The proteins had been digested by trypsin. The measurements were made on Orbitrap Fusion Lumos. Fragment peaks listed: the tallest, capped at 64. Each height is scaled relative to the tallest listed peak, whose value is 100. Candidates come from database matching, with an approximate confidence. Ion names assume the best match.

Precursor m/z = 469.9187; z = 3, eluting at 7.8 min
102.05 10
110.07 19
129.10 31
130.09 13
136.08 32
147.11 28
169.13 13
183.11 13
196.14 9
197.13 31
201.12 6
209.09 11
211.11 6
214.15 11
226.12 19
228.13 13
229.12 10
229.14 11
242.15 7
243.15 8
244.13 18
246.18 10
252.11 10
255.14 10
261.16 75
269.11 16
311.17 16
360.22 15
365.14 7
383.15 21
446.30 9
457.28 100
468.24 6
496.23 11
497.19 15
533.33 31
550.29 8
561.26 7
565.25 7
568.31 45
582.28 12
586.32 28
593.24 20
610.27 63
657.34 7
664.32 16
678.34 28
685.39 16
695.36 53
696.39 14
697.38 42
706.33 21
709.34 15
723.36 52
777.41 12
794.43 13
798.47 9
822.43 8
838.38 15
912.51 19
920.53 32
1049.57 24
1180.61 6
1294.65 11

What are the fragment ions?
- 147.11: y1
- 261.16: y2
- 360.22: y3
- 457.28: y4
- 229.14: y4(2+)
- 586.32: y5
- 685.39: y6
- 798.47: y7
- 912.51: y8
- 1049.57: y9
- 1180.61: y10
- 1294.65: y11
- 228.13: b2
- 496.23: b4
- 610.27: b5
- 723.36: b6
- 822.43: b7
- 129.10: y1-H2O
- 130.09: y1-NH3
- 243.15: y2-H2O
- 244.13: y2-NH3
- 568.31: y5-H2O
- 211.11: b2-NH3
- 706.33: b6-NH3
- 468.24: a4
- 582.28: a5
- 695.36: a6
- 794.43: a7
- 169.13: int. PV-CO
- 197.13: int. PV
- 201.12: int. VE-CO
- 229.12: int. VE
- 252.11: int. HN
- 269.11: int. MH
- 311.17: int. PVN
- 383.15: int. NMH
- 102.05: imm(E)
- 110.07: imm(H)

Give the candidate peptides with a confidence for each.
1) LNMHNLVEPVNK, 0.99